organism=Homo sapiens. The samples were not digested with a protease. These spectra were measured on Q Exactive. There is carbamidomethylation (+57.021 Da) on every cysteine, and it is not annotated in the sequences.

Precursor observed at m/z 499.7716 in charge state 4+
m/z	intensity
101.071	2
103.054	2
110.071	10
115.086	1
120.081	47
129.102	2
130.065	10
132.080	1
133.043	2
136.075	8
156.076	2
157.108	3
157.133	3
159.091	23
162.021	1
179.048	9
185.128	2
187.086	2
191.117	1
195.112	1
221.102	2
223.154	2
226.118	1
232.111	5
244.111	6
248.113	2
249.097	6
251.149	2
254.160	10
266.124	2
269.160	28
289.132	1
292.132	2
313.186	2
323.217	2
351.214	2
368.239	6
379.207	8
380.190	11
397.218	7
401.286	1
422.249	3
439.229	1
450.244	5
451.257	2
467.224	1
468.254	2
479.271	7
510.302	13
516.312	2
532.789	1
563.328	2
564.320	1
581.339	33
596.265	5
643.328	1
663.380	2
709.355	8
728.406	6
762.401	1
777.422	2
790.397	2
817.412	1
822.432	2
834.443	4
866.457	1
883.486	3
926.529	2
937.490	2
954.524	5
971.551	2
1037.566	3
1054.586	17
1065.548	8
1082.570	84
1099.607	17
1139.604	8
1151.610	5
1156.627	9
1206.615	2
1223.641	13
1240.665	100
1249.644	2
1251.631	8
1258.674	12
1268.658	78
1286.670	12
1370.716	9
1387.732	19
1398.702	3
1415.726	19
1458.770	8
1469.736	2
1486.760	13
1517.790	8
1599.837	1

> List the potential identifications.
RPPQFTRAQWFAIQHI - high, 99%

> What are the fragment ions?
imm(Q) = 101.071; imm(H) = 110.071; imm(F) = 120.081; internal AI-CO = 157.133; imm(W) = 159.091; internal AI = 185.128; internal PP = 195.112; internal PQ = 226.118; y2-H2O = 251.149; b2 = 254.160; internal QH = 266.124; y2 = 269.160; internal AIQ = 313.186; a3 = 323.217; b3 = 351.214; y3-H2O = 379.207; y3-NH3 = 380.190; y3 = 397.218; internal AIQH = 450.244; b4 = 479.271; y4 = 510.302; b9-H2O++ = 532.789; y5 = 581.339; y6 = 728.406; b7-NH3 = 866.457; b7 = 883.486; a8 = 926.529; b8-NH3 = 937.490; b8 = 954.524; b9-NH3 = 1065.548; a10 = 1240.665; b10-NH3 = 1251.631; b10 = 1268.658; y11 = 1370.716; a11 = 1387.732; b11-NH3 = 1398.702; b11 = 1415.726; a12 = 1458.770; b12-NH3 = 1469.736; b12 = 1486.760; y12 = 1517.790; b13 = 1599.837

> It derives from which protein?
Eosinophil cationic protein (RNASE3, P12724), residues 28 to 43.